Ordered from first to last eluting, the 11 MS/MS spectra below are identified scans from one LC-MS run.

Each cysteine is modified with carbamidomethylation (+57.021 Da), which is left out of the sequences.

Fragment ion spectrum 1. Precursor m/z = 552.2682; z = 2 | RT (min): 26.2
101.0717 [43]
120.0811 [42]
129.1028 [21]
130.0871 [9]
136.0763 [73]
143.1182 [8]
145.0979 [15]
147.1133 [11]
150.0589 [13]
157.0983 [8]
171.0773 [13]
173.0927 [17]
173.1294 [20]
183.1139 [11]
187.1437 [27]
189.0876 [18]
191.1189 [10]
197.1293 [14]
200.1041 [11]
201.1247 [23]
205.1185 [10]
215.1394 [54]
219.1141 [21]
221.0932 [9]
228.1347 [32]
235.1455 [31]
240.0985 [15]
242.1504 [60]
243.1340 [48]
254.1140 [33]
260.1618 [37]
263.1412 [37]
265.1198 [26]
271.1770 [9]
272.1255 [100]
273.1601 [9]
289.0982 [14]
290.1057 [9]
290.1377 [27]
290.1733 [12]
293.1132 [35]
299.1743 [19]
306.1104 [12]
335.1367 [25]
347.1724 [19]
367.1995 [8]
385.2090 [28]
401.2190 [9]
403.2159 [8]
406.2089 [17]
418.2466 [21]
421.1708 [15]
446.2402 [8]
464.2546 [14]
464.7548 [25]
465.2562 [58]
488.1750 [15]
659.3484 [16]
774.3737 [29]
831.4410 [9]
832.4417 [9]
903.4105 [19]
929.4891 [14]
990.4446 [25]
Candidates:
* LSEDQENLR (probable, 90%)
Molecular formula: C44H74N14O19
Assigned peaks:
immonium Q	101.0717
a2	173.1294
b2-H2O	183.1139
b2	201.1247
y2-NH3	271.1770
y5	659.3484
y6	774.3737
y7	903.4105
y8	990.4446

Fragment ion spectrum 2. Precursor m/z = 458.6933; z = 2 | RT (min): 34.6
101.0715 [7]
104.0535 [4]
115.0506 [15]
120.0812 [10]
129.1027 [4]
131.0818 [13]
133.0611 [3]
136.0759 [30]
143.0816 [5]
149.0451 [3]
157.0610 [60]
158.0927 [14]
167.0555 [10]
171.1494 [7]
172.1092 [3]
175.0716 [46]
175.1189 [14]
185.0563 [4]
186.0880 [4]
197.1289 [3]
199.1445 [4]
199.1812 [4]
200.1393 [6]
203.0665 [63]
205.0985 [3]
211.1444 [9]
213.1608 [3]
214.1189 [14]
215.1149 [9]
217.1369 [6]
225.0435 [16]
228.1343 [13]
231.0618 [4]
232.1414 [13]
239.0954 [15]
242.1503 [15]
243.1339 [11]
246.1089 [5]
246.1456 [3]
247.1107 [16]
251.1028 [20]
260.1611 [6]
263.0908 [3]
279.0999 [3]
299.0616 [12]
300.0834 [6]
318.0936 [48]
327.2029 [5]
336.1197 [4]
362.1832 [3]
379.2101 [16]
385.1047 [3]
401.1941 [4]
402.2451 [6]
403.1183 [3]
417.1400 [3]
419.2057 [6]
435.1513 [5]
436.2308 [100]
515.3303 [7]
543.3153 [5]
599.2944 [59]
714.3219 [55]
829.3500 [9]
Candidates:
* SDDYGFGR (secure, 99%)
Molecular formula: C39H53N11O15
Assigned peaks:
immonium F	120.0812
immonium Y	136.0759
y1-NH3	158.0927
a2	175.0716
y1	175.1189
b2-H2O	185.0563
b2	203.0665
GF internal	205.0985
y2-NH3	215.1149
DD internal	231.0618
y2	232.1414
DY-CO internal	251.1028
DY internal	279.0999
b3-H2O	300.0834
b3	318.0936
DYG internal	336.1197
y3-NH3	362.1832
y3	379.2101
y4-NH3	419.2057
y4	436.2308
y5	599.2944
y6	714.3219
y7	829.3500

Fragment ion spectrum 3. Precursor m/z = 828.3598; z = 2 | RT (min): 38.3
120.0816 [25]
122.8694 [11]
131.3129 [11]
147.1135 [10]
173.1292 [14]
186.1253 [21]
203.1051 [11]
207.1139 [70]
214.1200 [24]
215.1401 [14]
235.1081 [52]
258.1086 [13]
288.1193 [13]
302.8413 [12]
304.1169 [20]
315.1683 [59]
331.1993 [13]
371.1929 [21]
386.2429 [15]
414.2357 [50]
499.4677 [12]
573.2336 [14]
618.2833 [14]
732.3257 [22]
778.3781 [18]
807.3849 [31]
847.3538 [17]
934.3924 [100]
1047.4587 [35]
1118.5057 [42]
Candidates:
* SFSSEALSDNDNNQK (secure, 99%)
Molecular formula: C66H102N20O30
Assigned peaks:
immonium F	120.0816
y1	147.1135
a2	207.1139
b2	235.1081
SEA internal	288.1193
y5	618.2833
y6	732.3257
y7	847.3538
y8	934.3924
y9	1047.4587
y10	1118.5057

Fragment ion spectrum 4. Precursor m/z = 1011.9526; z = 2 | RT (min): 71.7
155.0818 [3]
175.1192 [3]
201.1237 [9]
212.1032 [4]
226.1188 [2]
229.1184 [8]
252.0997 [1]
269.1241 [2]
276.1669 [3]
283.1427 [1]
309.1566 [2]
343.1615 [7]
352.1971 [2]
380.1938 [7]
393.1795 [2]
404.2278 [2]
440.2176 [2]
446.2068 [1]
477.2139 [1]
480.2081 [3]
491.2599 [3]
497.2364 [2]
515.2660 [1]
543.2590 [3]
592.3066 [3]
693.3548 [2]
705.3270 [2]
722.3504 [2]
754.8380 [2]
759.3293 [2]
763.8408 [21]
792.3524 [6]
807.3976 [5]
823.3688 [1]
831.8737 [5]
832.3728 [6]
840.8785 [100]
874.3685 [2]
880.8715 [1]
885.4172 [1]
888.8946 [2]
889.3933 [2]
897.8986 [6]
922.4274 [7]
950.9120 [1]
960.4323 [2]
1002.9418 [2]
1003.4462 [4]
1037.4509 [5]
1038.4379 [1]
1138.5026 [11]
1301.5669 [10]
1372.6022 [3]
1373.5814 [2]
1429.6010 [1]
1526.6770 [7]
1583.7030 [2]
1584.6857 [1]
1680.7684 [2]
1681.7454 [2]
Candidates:
* DLNPGPGAYTDDNTTSQTR (secure, 99%)
Molecular formula: C82H127N25O35
Species: Marchantia polymorpha
Assigned peaks:
PG internal	155.0818
y1	175.1192
a2	201.1237
NP internal	212.1032
PGA internal	226.1188
b2	229.1184
NPG internal	269.1241
y2	276.1669
GPGA internal	283.1427
PGPG internal	309.1566
b3	343.1615
PGPGA internal	380.1938
GAYT internal	393.1795
y3	404.2278
b4	440.2176
b5-NH3	480.2081
y4	491.2599
b5	497.2364
PGPGAY internal	543.2590
y5	592.3066
y6	693.3548
b8-NH3	705.3270
b8	722.3504
y14-H2O++	754.8380
y14++	763.8408
y15++	792.3524
y7	807.3976
y16-H2O++	831.8737
y16-NH3++	832.3728
y16++	840.8785
b9	885.4172
y17-H2O++	888.8946
y17-NH3++	889.3933
y17++	897.8986
y8	922.4274
precursor-H2O++	1002.9418
precursor-NH3++	1003.4462
y9	1037.4509
y10	1138.5026
y11	1301.5669
y12	1372.6022
y14	1526.6770
y15	1583.7030
y16	1680.7684

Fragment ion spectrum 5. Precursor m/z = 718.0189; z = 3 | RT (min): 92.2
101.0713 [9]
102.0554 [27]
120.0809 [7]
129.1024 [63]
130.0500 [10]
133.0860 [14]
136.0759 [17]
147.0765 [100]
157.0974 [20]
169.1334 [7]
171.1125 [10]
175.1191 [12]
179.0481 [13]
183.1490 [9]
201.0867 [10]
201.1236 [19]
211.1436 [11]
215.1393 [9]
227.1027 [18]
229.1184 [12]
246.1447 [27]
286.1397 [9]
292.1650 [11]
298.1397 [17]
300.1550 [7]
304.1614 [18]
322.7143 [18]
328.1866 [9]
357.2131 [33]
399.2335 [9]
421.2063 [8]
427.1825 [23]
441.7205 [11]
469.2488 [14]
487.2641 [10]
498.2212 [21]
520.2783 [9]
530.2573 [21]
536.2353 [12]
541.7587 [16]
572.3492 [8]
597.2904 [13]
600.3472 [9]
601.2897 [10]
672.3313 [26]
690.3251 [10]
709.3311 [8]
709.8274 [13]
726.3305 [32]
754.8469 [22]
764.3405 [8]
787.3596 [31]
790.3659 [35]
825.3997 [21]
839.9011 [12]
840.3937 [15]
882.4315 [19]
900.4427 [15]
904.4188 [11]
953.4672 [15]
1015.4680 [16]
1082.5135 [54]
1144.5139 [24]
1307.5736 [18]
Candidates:
* IERPVGDDAEPEAEAVEVVGA (secure, 99%)
Molecular formula: C91H146N24O36
Species: Marchantia polymorpha
Assigned peaks:
immonium E	102.0554
y2	147.0765
a2	215.1393
y3	246.1447
AEP internal	298.1397
EAV internal	300.1550
VEV internal	328.1866
b3	399.2335
AEPE internal	427.1825
b8++	441.7205
PEAEA internal	498.2212
b10++	541.7587
PEAEAV internal	597.2904
b13++	690.3251
b14++	754.8469
b15++	790.3659
b16++	839.9011
b8	882.4315
b17++	904.4188
b9	953.4672
b10	1082.5135
Further peaks fit a co-eluting peptide: KYEDIDAAPEER [z=2] - y1 175.1191, b2 292.1650, y2 304.1614, b3 421.2063, y4 530.2573, b4 536.2353, y5 601.2897, y6 672.3313, b6 764.3405, y7 787.3596, y8 900.4427, y9 1015.4680, y10 1144.5139, y11 1307.5736

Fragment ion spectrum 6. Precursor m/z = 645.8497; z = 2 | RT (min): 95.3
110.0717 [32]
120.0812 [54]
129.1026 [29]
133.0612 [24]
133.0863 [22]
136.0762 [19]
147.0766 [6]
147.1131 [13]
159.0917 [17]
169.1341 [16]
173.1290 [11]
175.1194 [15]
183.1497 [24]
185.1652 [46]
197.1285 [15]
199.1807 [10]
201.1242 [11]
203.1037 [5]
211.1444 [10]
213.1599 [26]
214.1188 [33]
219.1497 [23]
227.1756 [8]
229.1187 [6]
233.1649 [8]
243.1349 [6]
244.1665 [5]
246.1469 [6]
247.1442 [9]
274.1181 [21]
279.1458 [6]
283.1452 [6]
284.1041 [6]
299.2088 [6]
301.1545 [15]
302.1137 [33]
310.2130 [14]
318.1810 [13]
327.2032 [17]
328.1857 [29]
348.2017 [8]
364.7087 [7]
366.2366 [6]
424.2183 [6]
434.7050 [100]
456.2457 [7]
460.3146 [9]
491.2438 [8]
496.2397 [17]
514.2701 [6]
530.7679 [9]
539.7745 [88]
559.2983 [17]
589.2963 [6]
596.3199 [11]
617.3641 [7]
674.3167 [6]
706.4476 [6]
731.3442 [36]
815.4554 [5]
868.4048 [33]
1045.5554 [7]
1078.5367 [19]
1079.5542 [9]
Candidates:
* VLPIHGDGNNVR (secure, 99%)
Molecular formula: C55H91N19O17
Species: Marchantia polymorpha
Assigned peaks:
immonium H	110.0717
y1	175.1194
LP-CO internal	183.1497
a2	185.1652
LP internal	211.1444
b2	213.1599
NV internal	214.1188
b3	310.2130
PIH internal	348.2017
y8++	434.7050
y9++	491.2438
y10-H2O++	530.7679
y10++	539.7745
y5	559.2983
y11++	596.3199
y6	674.3167
y7	731.3442
y8	868.4048
y10	1078.5367

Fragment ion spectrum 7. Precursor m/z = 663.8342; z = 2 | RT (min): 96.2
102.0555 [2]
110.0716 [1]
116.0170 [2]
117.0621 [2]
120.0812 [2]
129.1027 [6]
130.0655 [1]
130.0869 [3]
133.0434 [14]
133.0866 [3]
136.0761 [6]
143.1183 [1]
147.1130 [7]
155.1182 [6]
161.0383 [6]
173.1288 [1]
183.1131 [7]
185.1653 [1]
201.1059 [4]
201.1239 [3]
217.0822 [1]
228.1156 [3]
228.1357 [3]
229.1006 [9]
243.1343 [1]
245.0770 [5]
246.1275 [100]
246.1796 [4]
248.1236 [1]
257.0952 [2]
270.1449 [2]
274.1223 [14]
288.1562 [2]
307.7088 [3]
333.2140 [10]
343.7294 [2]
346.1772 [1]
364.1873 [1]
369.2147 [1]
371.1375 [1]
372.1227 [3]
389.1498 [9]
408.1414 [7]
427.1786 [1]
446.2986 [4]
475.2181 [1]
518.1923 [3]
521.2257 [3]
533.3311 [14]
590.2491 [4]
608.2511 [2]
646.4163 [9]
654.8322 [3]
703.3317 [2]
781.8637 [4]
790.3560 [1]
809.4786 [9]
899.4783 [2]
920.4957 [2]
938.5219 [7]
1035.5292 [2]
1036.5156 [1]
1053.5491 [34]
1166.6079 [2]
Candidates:
* CIDEYISLSVK (secure, 99%)
Molecular formula: C58H95N13O20S
Species: Marchantia polymorpha
Assigned peaks:
immonium E	102.0555
y1-H2O	129.1027
y1-NH3	130.0869
a1	133.0434
immonium Y	136.0761
y1	147.1130
IS-CO internal	173.1288
IS-H2O internal	183.1131
IS internal	201.1239
DE-CO internal	217.0822
DE internal	245.0770
a2	246.1275
y2	246.1796
SLS-H2O internal	270.1449
b2	274.1223
SLS internal	288.1562
y3	333.2140
YIS-H2O internal	346.1772
YIS internal	364.1873
b3-H2O	371.1375
b3	389.1498
DEY internal	408.1414
y4	446.2986
b4	518.1923
IDEY internal	521.2257
y5	533.3311
y6	646.4163
precursor-H2O++	654.8322
y7	809.4786
y8	938.5219
y9-H2O	1035.5292
y9-NH3	1036.5156
y9	1053.5491

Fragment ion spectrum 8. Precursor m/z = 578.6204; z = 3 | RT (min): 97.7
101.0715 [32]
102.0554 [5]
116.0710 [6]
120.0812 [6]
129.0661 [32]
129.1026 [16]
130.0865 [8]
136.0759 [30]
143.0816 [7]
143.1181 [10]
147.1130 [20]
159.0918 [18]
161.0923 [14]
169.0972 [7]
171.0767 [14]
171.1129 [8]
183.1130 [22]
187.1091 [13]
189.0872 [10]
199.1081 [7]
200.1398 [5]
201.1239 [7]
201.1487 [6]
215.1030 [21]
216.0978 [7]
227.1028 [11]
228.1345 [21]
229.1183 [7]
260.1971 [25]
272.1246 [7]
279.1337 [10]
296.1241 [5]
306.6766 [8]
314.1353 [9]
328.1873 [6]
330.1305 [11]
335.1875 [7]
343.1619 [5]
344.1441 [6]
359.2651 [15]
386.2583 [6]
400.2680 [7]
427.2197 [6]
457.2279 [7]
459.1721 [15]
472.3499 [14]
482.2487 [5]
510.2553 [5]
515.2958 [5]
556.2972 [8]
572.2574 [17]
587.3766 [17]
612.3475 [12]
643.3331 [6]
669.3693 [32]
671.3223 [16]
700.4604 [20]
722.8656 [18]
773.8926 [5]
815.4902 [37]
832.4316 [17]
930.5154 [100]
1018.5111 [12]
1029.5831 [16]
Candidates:
* TSTPESIWYGPDRPK (secure, 99%)
Molecular formula: C78H116N20O25
Species: Marchantia polymorpha
Assigned peaks:
immonium E	102.0554
y1-H2O	129.1026
y1-NH3	130.0865
immonium Y	136.0759
y1	147.1130
immonium W	159.0918
a2	161.0923
b2-H2O	171.0767
b2	189.0872
b3-H2O	272.1246
PES-H2O internal	296.1241
y5++	306.6766
PES internal	314.1353
y6++	335.1875
y3	400.2680
PESI internal	427.2197
y12+++	482.2487
y4	515.2958
y5	612.3475
y6	669.3693
y12++	722.8656
y7	832.4316
y8	1018.5111

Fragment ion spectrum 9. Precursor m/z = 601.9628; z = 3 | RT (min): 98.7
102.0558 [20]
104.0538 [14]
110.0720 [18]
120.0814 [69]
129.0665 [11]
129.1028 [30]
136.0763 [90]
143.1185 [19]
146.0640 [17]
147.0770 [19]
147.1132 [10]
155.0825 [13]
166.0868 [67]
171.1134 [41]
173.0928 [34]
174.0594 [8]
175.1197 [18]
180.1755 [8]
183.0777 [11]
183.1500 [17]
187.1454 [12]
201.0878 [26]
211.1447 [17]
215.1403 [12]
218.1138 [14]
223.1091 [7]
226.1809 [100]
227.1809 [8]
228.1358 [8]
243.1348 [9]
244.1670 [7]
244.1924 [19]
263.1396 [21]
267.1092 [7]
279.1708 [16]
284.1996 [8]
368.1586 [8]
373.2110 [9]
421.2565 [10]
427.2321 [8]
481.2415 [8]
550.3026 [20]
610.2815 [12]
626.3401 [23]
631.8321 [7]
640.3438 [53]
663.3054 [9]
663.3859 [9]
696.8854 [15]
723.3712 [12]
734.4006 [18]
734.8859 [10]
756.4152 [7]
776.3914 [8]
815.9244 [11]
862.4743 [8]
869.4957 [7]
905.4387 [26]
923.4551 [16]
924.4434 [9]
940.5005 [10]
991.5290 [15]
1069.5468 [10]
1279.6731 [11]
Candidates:
* [+42.0106]-MYSNFKEQAIEFVR (secure, 99%)
Molecular formula: C82H122N20O24S
Species: Marchantia polymorpha
Assigned peaks:
immonium E	102.0558
immonium M	104.0538
immonium F	120.0814
immonium Y	136.0763
a1	146.0640
b1	174.0594
y1	175.1197
y3	421.2565
y4	550.3026
y5	663.3859
y13++	815.9244
y7	862.4743
y8	991.5290

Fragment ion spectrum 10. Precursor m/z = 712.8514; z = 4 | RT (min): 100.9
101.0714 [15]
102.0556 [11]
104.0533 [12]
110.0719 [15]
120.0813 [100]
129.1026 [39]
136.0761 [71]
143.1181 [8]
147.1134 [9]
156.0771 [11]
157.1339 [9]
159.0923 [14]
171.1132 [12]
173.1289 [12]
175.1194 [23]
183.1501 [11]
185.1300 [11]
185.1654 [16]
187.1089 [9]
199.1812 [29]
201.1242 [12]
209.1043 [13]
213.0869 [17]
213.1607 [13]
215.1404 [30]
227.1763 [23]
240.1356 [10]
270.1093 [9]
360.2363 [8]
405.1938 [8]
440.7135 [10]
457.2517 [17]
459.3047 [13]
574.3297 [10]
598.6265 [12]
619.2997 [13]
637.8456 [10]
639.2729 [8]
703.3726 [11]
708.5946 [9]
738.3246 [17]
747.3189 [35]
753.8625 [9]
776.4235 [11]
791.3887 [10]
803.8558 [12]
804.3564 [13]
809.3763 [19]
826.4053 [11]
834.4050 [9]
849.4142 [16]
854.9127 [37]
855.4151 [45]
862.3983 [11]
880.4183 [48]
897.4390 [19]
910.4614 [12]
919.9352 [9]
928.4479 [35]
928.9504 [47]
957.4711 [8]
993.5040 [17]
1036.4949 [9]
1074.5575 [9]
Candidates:
* ETAHEAVAAIFGQEEKTTTMEDVGKR (secure, 99%)
Molecular formula: C120H194N34O44S
Species: Marchantia polymorpha
Assigned peaks:
immonium Q	101.0714
a1	102.0556
immonium M	104.0533
immonium H	110.0719
immonium F	120.0813
AV-CO internal	143.1181
AI-CO internal	157.1339
AV internal	171.1132
y1	175.1194
AI internal	185.1300
AH internal	209.1043
b2-H2O	213.0869
y3	360.2363
b8++	405.1938
b9++	440.7135
y4	459.3047
y5	574.3297
y16+++	619.2997
b6	639.2729
y6	703.3726
precursor-NH3++++	708.5946
y13-NH3++	753.8625
b8	809.3763
y14++	826.4053
y7	834.4050
y15++	854.9127
y15++ M+1	855.4151
b9-H2O	862.3983
b9	880.4183
y16-NH3++	919.9352
y16++	928.4479
y16++ M+1	928.9504
b18++	957.4711
b10	993.5040

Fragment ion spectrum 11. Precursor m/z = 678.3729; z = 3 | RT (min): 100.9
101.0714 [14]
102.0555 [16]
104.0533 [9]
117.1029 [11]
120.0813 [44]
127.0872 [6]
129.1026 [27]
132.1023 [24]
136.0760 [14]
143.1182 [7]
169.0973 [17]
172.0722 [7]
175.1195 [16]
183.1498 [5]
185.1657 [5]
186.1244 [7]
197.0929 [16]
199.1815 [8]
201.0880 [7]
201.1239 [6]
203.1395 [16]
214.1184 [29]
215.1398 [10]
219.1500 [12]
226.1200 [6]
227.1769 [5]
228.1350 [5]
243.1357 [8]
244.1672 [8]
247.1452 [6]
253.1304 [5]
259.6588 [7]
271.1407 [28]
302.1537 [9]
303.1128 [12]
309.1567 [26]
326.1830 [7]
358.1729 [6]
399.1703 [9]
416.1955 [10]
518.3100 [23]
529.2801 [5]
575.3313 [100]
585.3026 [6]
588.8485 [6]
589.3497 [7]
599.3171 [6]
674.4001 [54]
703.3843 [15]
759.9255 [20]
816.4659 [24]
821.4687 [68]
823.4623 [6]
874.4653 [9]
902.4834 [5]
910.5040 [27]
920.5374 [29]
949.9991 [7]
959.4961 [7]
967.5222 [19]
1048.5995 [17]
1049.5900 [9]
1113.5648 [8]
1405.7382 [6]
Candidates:
* VNGMLLNDKQVFVGPFVR (secure, 99%)
Molecular formula: C93H149N25O24S
Assigned peaks:
immonium Q	101.0714
immonium M	104.0533
immonium F	120.0813
NG internal	172.0722
y1	175.1195
a2	186.1244
b2-NH3	197.0929
LL-CO internal	199.1815
b2	214.1184
VF-CO internal	219.1500
LL internal	227.1769
LN internal	228.1350
VF internal	247.1452
b3-H2O	253.1304
y4++	259.6588
b3	271.1407
GML internal	302.1537
NGM internal	303.1128
NDK internal	358.1729
NGML internal	416.1955
y4	518.3100
y5	575.3313
y10++	588.8485
y10++ M+1	589.3497
y6	674.4001
y12++	703.3843
y13++	759.9255
y14++	816.4659
y7	821.4687
y16++	910.5040
y8	920.5374
y17++	967.5222
y9	1048.5995
b10	1113.5648

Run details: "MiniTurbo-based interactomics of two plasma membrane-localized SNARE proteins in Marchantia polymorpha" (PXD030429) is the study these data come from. Sample from Marchantia polymorpha. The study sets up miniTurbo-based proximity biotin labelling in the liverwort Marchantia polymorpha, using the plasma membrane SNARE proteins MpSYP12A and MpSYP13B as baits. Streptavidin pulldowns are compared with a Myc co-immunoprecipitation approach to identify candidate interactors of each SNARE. Cleavage enzyme: trypsin. Instrument = Q Exactive; fragmentation = HCD.